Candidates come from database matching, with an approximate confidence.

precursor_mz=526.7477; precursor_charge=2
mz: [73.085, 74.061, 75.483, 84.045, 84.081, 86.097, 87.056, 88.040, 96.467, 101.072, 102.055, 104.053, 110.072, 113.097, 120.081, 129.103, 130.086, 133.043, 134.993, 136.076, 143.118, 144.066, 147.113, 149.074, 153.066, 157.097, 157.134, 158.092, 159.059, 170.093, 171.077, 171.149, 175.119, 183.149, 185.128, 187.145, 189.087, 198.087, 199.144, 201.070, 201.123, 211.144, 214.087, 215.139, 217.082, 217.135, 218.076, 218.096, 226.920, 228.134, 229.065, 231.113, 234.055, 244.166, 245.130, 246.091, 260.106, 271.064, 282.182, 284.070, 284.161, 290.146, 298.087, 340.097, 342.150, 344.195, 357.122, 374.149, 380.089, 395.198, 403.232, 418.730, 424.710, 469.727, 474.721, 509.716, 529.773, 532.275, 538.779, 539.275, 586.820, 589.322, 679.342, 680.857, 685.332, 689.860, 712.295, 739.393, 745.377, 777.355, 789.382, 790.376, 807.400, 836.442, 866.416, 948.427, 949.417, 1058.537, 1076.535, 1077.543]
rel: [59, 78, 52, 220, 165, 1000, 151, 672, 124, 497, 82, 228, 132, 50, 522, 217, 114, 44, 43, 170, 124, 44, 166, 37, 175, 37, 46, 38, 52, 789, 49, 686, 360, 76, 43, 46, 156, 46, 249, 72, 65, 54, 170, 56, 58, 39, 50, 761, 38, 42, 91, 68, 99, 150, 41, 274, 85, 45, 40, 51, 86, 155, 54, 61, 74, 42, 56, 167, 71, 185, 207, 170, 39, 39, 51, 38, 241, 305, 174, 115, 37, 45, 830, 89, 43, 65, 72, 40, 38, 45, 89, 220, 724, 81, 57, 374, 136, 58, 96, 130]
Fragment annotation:
84.045  imm(E-H2O)
86.097  imm(L/I)
87.056  a1+
88.040  imm(D)
101.072  imm(Q)
102.055  imm(E)
104.053  imm(M)
120.081  imm(F)
158.092  y1-NH3+
175.119  y1+
218.096  a2+
229.065  b2-NH3+
246.091  b2+
260.106  int(MQ)
290.146  y2+
357.122  b3-NH3+
374.149  b3+
395.198  y6-H2O++
403.232  y3+
469.727  y7++
532.275  y4+
679.342  y5+
789.382  y6-H2O+
790.376  y6-NH3+
807.400  y6+
Possible peptides:
1. NMQFEIDR	high, 99%
Mods: none | Elemental formula: C44H69N13O15S | Theoretical neutral mass: 1051.4757 Da | Precursor error: +4.9 ppm | Bond coverage: 7 of 7 | Measured neutral mass: 1051.481 Da | Order taken from the database: none

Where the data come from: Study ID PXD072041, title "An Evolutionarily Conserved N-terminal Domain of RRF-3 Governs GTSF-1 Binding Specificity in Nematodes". Species listed for the study: Caenorhabditis briggsae and Pristionchus pacificus. The study tests whether the nematode GTSF-1 binds the RNA-dependent RNA polymerase RRF-3, rather than PIWI, across nematode species, and maps the binding domain. Immunoprecipitation with mass spectrometry of GTSF-1 from gravid adult lysates of C. briggsae and P. pacificus was compared with rabbit IgG control pull-downs or gtsf-1 deletion animals, with 4 biological replicates. Sample details: material: whole animals (gravid adults); genotype: wild type; treatment: IgG control (rabbit IgG); time: adult; extract: immunoprecipitation. The digesting enzyme was trypsin. Instrument: Q Exactive Plus (fragmentation by HCD).